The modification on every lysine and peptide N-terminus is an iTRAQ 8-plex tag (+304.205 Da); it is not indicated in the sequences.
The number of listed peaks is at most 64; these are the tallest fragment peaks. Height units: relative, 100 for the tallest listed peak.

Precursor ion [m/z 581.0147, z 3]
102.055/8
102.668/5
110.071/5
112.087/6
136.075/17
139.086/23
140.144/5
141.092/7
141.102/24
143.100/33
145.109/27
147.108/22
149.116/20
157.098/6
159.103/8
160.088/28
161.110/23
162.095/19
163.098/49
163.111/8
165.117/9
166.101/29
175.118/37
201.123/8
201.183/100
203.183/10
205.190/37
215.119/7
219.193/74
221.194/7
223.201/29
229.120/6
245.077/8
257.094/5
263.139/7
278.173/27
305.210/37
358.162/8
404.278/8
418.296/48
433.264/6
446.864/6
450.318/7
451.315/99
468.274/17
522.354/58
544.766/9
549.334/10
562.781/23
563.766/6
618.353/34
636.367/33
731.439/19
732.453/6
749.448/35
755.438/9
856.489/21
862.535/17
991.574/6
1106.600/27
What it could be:
  LMSLLEDLAK 0.99
PTMs: only the fixed ones
Formula: C64[13C]14H137N17[15N]2O22S
Error: -5.4 ppm
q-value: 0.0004
From protein: Dehydrogenase/reductase 12-like a (A0A3Q1EZH8)
Location: 306-315
Protein's organism: Acanthochromis polyacanthus
Measured neutral mass: 1740.022 Da
Order taken from the database: none
Identified fragments:
m/z 102.055: imm E
m/z 305.210: cleaved tag
m/z 358.162: LED internal
m/z 418.296: b1
m/z 451.315: y1
m/z 522.354: y2
m/z 549.334: b2
m/z 618.353: b3-H2O
m/z 636.367: b3
m/z 731.439: b4-H2O
m/z 732.453: y4-H2O
m/z 749.448: b4
m/z 862.535: b5
m/z 991.574: b6
m/z 1106.600: b7

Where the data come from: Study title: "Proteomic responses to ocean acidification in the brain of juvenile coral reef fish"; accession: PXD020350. The biological material was derived from Acanthochromis polyacanthus. Conditions of this sample: material: whole brain; time: juvenile, 5 weeks old; extract: protein, tryptic peptides, SCX fractionated; mixed channels: control and elevated CO2 (short-term, long-term, inter-generational) for sensitive and tolerant parental phenotypes. The digestion used trypsin. For these measurements the instrument was Q Exactive HF.